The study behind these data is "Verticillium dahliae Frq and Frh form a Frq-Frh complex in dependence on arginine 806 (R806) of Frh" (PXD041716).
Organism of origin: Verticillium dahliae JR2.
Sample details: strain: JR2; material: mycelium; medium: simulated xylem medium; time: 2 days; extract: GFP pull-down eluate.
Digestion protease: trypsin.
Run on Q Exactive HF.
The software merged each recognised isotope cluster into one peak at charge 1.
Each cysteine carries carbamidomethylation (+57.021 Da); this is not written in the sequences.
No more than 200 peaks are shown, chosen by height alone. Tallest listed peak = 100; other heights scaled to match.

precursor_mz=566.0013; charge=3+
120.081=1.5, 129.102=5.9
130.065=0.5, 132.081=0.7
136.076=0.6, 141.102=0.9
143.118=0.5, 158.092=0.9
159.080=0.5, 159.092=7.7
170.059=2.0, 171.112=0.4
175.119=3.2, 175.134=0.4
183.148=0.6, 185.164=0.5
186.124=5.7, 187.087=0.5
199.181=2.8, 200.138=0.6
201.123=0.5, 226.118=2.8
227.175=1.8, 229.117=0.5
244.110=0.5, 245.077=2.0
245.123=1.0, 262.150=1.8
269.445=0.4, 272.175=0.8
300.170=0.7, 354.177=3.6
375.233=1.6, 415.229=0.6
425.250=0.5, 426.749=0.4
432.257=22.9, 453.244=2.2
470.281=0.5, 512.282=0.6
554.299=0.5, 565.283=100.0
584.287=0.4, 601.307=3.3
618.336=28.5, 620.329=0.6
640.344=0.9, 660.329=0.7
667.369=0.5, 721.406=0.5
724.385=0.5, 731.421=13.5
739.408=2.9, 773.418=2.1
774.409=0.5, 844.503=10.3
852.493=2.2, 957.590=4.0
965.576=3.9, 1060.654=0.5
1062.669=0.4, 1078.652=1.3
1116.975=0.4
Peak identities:
y1 +R: 175.119
y2 +S: 262.150
y3 +L: 375.233
y4 +G: 432.257
y5 +W: 618.336
y6 +L: 731.421
y7 +L: 844.503
y8 +L: 957.590
b2 +GK: 186.124
b5 +TPQ: 512.282
b6 +Q: 640.344
b7 +V: 739.408
b8 +L: 852.493
b8++: 426.749
b9 +L: 965.576
b10 +L: 1078.652
y1-NH3: 158.092
y2-NH3: 245.123
y4-NH3: 415.229
y5-NH3: 601.307
b7-H2O: 721.406
b10-H2O: 1060.654
int(GL-CO): 143.118
int(GL): 171.112
int(LL-CO): 199.181
int(LS): 201.123
int(PQ): 226.118
int(LL): 227.175
int(WG): 244.110
int(LW-CO): 272.175
int(LW): 300.170
int(PQQ): 354.177
int(PQQV): 453.244
imm(W): 159.092
Rank 1: GKTPQQVLLLWGLSR
Match confidence: confident, 99%
Not ruled out: nothing close
Molecular formula: C78H130N22O20; Theoretical neutral mass: 1694.9832 Da; Error: -0.7 ppm; Cleavages seen: 11 of 14; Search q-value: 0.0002; Neutral mass: 1694.982 Da; Residues the ladder does not order: G1-K2, T3-Q5